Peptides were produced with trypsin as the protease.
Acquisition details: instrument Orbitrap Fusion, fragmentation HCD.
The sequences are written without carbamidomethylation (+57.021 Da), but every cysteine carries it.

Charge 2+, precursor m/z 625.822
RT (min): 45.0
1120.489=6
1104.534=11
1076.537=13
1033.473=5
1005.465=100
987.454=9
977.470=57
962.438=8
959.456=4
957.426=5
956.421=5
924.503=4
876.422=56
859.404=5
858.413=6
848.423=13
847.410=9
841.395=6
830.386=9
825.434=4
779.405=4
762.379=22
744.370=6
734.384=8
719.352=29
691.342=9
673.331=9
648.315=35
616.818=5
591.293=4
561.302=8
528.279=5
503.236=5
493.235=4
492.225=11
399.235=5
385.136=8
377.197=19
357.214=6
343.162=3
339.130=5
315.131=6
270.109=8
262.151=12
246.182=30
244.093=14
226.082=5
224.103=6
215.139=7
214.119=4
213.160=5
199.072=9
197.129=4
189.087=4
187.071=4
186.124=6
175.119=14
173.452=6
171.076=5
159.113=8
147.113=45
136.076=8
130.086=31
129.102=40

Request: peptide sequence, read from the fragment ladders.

Given a precursor m/z of 625.822 and a charge of 2+, the neutral mass equals 1249.629 Da.

The b series is read from the N-terminus and starts from a proton (1.007):
b? 399.235: +398.228 = a gap that this step does not resolve
b? 528.279: +129.044 = E
b? 691.342: +163.063 = Y
b? 762.379: +71.037 = A
b? 876.422: +114.043 = N
b? 1005.465: +129.043 = E
b? 1104.534: +99.069 = V
Last b ion to MH+ minus water: 128.09 = K

That gives <gap 398.228>EYANEVK; these steps do not settle the rest.

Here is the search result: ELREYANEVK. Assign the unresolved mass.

The gap of 398.228 is ELR, calculated 398.228.
Calculated mass 1249.630 Da; observed 1249.629 Da.

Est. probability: 0.99
Ion assignments: y_1-H2O (129.102) | y_1-NH3 (130.086) | imm Y (136.076) | y_1 (147.113) | a_2 (215.139) | internal NE-H2O (226.082) | internal NE (244.093) | y_2 (246.182) | internal ANE (315.131) | internal NEV (343.162) | y_3-H2O (357.214) | b_3 (399.235) | b_8 2+ (503.236) | b_4 (528.279) | y_9 2+ (561.302) | prec-H2O 2+ (616.818) | b_5-H2O (673.331) | b_5 (691.342) | a_6 (734.384) | b_6-H2O (744.370) | b_6 (762.379) | a_7 (848.423) | b_7-H2O (858.413) | b_7-NH3 (859.404) | b_7 (876.422) | a_8 (977.470) | b_8-H2O (987.454) | b_8 (1005.465) | a_9 (1076.537) | b_9 (1104.534)
Probably mixed in: ESADQAGVDAMR (2+), giving y_1 (175.119) | y_3 (377.197) | y_4 (492.225) | y_5 (591.293) | y_6 (648.315) | y_7 (719.352) | y_8 (847.410) | y_9 (962.438) | y_10 (1033.473)